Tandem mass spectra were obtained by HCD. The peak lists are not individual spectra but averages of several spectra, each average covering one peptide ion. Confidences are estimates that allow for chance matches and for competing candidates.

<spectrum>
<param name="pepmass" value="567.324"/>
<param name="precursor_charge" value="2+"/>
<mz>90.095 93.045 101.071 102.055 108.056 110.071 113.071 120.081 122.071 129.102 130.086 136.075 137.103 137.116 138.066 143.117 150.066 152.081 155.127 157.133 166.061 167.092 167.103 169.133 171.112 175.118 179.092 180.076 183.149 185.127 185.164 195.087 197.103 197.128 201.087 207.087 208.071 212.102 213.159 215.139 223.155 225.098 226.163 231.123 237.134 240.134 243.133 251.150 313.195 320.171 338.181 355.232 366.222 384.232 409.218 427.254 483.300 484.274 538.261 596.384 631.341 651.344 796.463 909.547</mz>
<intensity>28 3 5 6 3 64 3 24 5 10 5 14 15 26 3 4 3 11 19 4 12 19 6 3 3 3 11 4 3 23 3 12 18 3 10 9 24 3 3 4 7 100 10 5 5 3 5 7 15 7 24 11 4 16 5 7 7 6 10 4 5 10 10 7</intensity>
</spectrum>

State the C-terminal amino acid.
Lysine, K.

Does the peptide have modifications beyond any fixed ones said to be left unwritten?
The answer is yes: a heavy SILAC label on K11.

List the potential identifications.
  SHLAELVASAK[+8.0142], high

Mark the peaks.
b2: 225.098
Imm-H: 110.071
y1-H2O: 137.116
b3: 338.181
LA internal: 185.127
y1: 155.127
a2: 197.103
y4: 384.232
y3: 313.195
y2: 226.163
y8: 796.463
b6: 651.344
AE internal: 201.087
b5: 538.261
b2-H2O: 207.087
b3-H2O: 320.171
y9: 909.547
HL-CO internal: 223.155
HL internal: 251.150
LAEL internal: 427.254
y5: 483.300
Imm-E: 102.055
b4: 409.218
EL internal: 243.133
VA-CO internal: 143.117
LA-CO internal: 157.133
y6: 596.384
EL-CO internal: 215.139
y4-H2O: 366.222
VA internal: 171.112
LV-CO internal: 185.164
LV internal: 213.159

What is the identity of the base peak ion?
m/z 225.098 is assigned as b2, that is, the first 2 residues (SH), charge 1+.